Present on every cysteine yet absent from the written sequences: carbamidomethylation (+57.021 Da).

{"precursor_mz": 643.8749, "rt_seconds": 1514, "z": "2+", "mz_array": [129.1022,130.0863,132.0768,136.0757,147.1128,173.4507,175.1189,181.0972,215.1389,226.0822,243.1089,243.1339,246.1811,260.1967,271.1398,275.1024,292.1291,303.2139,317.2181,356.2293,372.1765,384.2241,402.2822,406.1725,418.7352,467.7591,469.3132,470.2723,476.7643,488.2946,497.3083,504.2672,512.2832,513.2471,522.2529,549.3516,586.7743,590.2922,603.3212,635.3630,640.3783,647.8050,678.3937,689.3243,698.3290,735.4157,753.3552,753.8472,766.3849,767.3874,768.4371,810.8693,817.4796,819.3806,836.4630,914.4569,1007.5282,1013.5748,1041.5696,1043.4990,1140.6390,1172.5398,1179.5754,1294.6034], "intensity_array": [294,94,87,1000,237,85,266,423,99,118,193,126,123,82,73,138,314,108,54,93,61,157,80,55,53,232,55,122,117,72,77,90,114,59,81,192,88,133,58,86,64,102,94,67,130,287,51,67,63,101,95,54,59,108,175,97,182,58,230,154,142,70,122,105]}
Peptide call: RVVDVAQTTAVK (0.99)
Mods: none | Theoretical neutral mass: 1285.7354 Da | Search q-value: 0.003 | Protein match: DNA-binding protein HU-beta (hup, A0AA86ALK1) | Protein positions: 67-78 | Species: Sulfurospirillum multivorans | Observed mass: 1285.735 Da | Order not fixed by the main ion series: R1-D4, V5-A6
Identified fragments: 147.1128 y(1), 246.1811 y(2), 317.2181 y(3), 817.4796 y(8), 470.2723 b(4), 640.3783 b(6), 768.4371 b(7), 1041.5696 b(10), 1140.6390 b(11), 129.1022 y(1)-H2O, 130.0863 y(1)-NH3, 476.7643 b(9)-H2O++, 512.2832 b(10)-H2O++, 1013.5748 a(10), 635.3630 parent-NH3++

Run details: The study's record names Sulfurospirillum multivorans and Sulfurospirillum cavolei NBRC 109482. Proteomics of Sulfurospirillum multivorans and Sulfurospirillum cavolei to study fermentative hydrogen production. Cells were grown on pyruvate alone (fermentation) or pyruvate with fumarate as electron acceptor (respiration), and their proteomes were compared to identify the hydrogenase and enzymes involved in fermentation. Cleaved with trypsin. The mass spectrometer used was Orbitrap Fusion, with HCD as the fragmentation method.